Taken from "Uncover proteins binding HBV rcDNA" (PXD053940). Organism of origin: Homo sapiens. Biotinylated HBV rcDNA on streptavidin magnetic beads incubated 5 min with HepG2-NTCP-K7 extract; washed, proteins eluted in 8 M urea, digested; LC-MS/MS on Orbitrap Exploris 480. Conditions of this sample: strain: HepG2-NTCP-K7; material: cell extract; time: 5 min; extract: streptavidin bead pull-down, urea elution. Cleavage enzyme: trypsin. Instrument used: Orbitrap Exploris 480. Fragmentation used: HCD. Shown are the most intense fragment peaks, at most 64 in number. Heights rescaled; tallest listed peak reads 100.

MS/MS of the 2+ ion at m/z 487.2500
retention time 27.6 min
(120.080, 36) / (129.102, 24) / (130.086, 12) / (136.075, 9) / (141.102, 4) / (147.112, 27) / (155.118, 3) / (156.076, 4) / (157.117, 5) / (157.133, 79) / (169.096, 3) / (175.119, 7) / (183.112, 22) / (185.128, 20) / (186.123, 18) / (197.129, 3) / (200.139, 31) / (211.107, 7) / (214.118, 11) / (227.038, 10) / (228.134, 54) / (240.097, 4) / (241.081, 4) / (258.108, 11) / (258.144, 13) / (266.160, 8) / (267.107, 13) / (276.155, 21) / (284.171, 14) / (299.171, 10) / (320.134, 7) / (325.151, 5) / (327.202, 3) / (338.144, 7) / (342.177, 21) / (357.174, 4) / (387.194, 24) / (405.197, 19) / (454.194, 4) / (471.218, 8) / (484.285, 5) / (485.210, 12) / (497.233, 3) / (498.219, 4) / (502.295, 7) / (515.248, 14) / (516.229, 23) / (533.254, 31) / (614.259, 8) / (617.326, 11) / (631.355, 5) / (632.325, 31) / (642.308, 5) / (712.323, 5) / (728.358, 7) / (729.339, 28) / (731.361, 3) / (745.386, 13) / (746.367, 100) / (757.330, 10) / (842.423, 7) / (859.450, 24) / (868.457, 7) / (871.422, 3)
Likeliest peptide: [Carbamyl]-AINVQEEK (likely)
Marked peaks:
147.112 → y1
276.155 → y2
405.197 → y3
533.254 → y4
632.325 → y5
746.367 → y6
859.450 → y7
228.134 → b2
342.177 → b3
129.102 → y1-H2O
130.086 → y1-NH3
258.144 → y2-H2O
515.248 → y4-H2O
516.229 → y4-NH3
728.358 → y6-H2O
729.339 → y6-NH3
842.423 → y7-NH3
325.151 → b3-NH3
200.139 → a2
186.123 → int. NV-CO
214.118 → int. NV
240.097 → int. QE-H2O
258.108 → int. QE
327.202 → int. INV
357.174 → int. VQE
471.218 → int. NVQE